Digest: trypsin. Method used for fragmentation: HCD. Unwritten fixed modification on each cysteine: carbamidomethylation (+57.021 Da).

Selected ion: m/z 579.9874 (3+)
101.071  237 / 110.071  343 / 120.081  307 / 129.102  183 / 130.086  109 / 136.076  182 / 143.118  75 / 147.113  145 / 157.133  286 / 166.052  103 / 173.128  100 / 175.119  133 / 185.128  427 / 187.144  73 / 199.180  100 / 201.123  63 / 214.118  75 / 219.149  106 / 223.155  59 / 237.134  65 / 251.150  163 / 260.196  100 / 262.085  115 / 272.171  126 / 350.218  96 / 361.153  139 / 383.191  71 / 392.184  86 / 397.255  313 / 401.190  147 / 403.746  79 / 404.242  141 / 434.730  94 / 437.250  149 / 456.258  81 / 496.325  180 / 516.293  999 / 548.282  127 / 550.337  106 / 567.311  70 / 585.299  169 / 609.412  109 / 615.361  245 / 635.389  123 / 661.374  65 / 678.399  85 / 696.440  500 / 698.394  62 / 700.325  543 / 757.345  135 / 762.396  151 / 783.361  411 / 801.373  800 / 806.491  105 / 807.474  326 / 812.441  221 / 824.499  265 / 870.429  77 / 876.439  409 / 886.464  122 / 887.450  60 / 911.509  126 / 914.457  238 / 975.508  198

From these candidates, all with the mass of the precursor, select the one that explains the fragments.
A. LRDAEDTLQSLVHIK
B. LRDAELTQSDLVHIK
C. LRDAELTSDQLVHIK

(A)
Totals of matched b and y ions: 13 for A, 8 for B and 9 for C.

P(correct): 99%
Annotated peaks:
- y1, 147.113
- y2, 260.196
- y3, 397.255
- y4, 496.325
- y5, 609.412
- y6, 696.440
- y7, 824.499
- b4, 456.258
- b5, 585.299
- b6, 700.325
- b7, 801.373
- b7++, 401.190
- b8, 914.457
- y1-H2O, 129.102
- y1-NH3, 130.086
- y7-H2O, 806.491
- y7-NH3, 807.474
- y7-H2O++, 403.746
- y7-NH3++, 404.242
- b7-H2O, 783.361
- b7-H2O++, 392.184
- a8, 886.464
- internal SL-CO, 173.128
- internal SL, 201.123
- internal HI-CO, 223.155
- internal VH, 237.134
- internal HI, 251.150
- internal LVH, 350.218
- internal SLVH, 437.250
- immonium Q, 101.071
- immonium H, 110.071